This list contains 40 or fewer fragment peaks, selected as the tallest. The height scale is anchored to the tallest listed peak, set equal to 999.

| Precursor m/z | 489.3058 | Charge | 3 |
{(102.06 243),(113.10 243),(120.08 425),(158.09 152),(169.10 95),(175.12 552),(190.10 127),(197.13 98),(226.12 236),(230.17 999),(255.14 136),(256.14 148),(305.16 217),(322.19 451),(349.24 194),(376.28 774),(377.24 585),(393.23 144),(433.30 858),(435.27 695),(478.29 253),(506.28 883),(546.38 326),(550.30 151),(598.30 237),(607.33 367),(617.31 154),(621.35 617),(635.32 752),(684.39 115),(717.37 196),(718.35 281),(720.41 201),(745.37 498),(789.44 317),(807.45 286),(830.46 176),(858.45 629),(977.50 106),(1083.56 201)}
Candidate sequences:
1) [TMT6plex]-YLDVSILGK[TMT6plex], 99%
PTMs: a TMT 6/10/11-plex tag on the N-terminus and a TMT 6/10/11-plex tag on K9 | Calculated mass: 1464.8958 Da | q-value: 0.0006 | Protein's organism: Homo sapiens | Observed mass: 1464.896 Da
Matched peaks: [(376.28, "y1"), (433.30, "y2"), (546.38, "y3"), (393.23, "b1"), (621.35, "b3"), (720.41, "b4"), (807.45, "b5"), (789.44, "b5-H2O"), (230.17, "cleaved tag")]

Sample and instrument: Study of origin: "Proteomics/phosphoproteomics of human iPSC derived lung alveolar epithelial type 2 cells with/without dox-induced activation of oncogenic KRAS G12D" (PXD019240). The sample under study is from Homo sapiens. Sample conditions: strain: iPSC line with NKX2-1 GFP and SFTPC tdTomato reporters; material: iPSC-derived alveolar epithelial type 2 cells; genotype: doxycycline-inducible KRAS G12D in AAVS1; extract: whole proteome; tmt mix: doxycycline vs vehicle. Cleaved with trypsin. Spectra from Q Exactive HF-X. The peak lists were processed by MaxQuant, which moves fragments of known charge to their 1+ m/z.